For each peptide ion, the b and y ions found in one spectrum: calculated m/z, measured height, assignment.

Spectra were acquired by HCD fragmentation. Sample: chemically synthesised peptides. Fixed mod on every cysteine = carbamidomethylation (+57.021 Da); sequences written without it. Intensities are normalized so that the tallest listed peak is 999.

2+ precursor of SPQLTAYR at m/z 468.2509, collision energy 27
175.119 77 y1
185.092 259 b2
255.637 50 y4 2+
313.151 146 b3
338.182 115 y2
376.208 48 y6 2+
409.219 224 y3
424.735 999 y7 2+
426.235 98 b4
510.267 771 y4
527.282 18 b5
598.320 8 b6
623.351 752 y5
751.410 629 y6
761.383 11 b7
848.462 29 y7

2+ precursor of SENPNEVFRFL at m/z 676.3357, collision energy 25
132.102 9 y1
217.082 408 b2
279.170 108 y2
331.125 279 b3
428.178 17 b4
435.271 165 y3
462.751 11 y7 2+
511.277 687 y8 2+
537.254 65 b9 2+
542.221 13 b5
568.298 795 y9 2+
582.340 319 y4
610.788 72 b10 2+
671.263 81 b6
681.408 231 y5
770.332 79 b7
810.451 142 y6
917.400 43 b8
924.494 111 y7
1021.547 999 y8
1073.501 92 b9
1135.589 228 y9
1220.569 11 b10

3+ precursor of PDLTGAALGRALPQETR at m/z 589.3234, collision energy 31
175.119 94 y1
213.087 803 b2
276.167 203 y2
315.664 23 y5 2+
326.171 267 b3
427.219 81 b4
484.240 21 b5
512.283 42 b11 2+
514.286 46 y9 2+
533.268 41 y4
570.828 60 y10 2+
606.346 121 y11 2+
630.321 98 y5
641.865 141 y12 2+
670.376 813 y13 2+
720.900 999 y14 2+
777.442 850 y15 2+
814.442 35 y7
834.955 799 y16 2+

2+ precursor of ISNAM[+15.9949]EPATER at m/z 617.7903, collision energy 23
175.119 101 y1
201.123 171 b2
304.162 95 y2
315.166 173 b3
386.203 274 b4
405.209 93 y3
425.192 75 y7 2+
460.711 106 y8 2+
476.246 34 y4
517.732 999 y9 2+
533.239 149 b5
561.248 716 y10 2+
573.299 950 y5
662.281 298 b6
702.342 515 y6
830.371 43 b8
849.377 683 y7
920.414 377 y8
931.419 36 b9
1034.457 295 y9
1060.462 34 b10
1121.489 187 y10

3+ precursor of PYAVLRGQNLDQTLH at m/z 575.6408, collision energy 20
156.077 196 y1
261.123 234 b2
269.161 11 y2
332.160 85 b3
350.711 19 b6 2+
431.229 54 b4
443.251 14 b8 2+
498.267 29 y4
500.272 36 b9 2+
544.313 10 b5
556.814 24 b10 2+
591.305 41 y10 2+
613.294 45 y5
614.328 47 b11 2+
647.847 167 y11 2+
678.357 34 b12 2+
697.381 174 y12 2+
726.378 12 y6
728.881 78 b13 2+
732.900 999 y13 2+
785.423 42 b14 2+
814.431 322 y14 2+
840.421 10 y7
885.494 10 b8
1025.501 8 y9

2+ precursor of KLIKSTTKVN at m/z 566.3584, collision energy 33
133.061 305 y1
232.129 256 y2
242.186 222 b2
355.270 258 b3
360.224 87 y3
389.227 58 y7 2+
445.769 91 y8 2+
450.797 344 b8 2+
461.272 67 y4
483.365 120 b4
500.332 999 b9 2+
502.311 117 y9 2+
562.320 61 y5
649.352 313 y6
671.445 36 b6
772.493 138 b7
777.446 343 y7
890.531 307 y8
900.588 231 b8
999.656 45 b9
1003.615 96 y9

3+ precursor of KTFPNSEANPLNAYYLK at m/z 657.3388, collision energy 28
147.113 67 y1
230.150 12 b2
260.197 56 y2
377.218 75 b3
402.698 15 b7 2+
423.260 69 y3
438.217 18 b8 2+
491.274 400 y8 2+
495.238 72 b9 2+
543.764 48 b10 2+
548.295 36 y9 2+
586.324 86 y4
588.314 56 b5
648.335 65 y11 2+
657.361 999 y5
675.346 46 b6
692.846 36 b13 2+
771.404 532 y6
797.399 33 y14 2+
804.389 156 b7
855.910 13 b15 2+
870.933 14 y15 2+
875.426 199 b8
884.488 135 y7
981.540 374 y8
989.469 417 b9
1095.583 48 y9
1166.620 19 y10